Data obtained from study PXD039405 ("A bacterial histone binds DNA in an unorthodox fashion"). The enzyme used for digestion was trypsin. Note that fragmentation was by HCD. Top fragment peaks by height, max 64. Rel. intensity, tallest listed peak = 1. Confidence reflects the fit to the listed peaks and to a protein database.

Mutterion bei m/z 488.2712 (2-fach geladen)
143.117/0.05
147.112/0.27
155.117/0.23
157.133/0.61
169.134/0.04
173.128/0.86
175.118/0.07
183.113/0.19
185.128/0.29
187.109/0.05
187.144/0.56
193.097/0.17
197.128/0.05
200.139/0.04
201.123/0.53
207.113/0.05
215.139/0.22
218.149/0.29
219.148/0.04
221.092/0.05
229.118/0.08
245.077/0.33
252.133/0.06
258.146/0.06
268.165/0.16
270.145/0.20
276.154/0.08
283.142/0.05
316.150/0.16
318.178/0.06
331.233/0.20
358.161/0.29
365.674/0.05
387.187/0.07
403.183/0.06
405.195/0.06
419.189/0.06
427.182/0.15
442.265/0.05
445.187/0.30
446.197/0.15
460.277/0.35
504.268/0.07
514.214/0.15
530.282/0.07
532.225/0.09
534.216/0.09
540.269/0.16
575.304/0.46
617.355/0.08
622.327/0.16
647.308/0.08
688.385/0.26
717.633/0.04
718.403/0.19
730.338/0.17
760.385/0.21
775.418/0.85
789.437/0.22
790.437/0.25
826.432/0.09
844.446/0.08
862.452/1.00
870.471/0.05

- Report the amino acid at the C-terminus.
  Lysine, symbol K.

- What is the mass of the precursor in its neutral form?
  It comes to 974.528 Da, via (m/z − 1.00728) × 2.

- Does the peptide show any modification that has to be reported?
  No, none.

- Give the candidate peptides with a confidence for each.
  LSSIDEIAK
Match probability: 99%
Alternative assignments: none found

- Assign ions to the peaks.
  147.112: y1 | 218.149: y2 | 331.233: y3 | 460.277: y4 | 575.304: y5 | 688.385: y6 | 775.418: y7 | 862.452: y8 | 201.123: b2 | 200.139: y2-H2O | 442.265: y4-H2O | 844.446: y8-H2O | 183.113: b2-H2O | 270.145: b3-H2O | 173.128: a2 | 157.133: int. IA-CO | 185.128: int. IA | 229.118: int. ID | 245.077: int. DE | 316.150: int. SID | 358.161: int. IDE | 403.183: int. SSID

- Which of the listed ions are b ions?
  b2.

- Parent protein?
  CheW-like domain-containing protein (B9G79_05105, A0A1Z3N686, Bdellovibrio bacteriovorus), residues 355 to 363.

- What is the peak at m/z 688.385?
  The peak at m/z 688.385 comes from y6, that is, the last 6 residues (IDEIAK), charge 1+.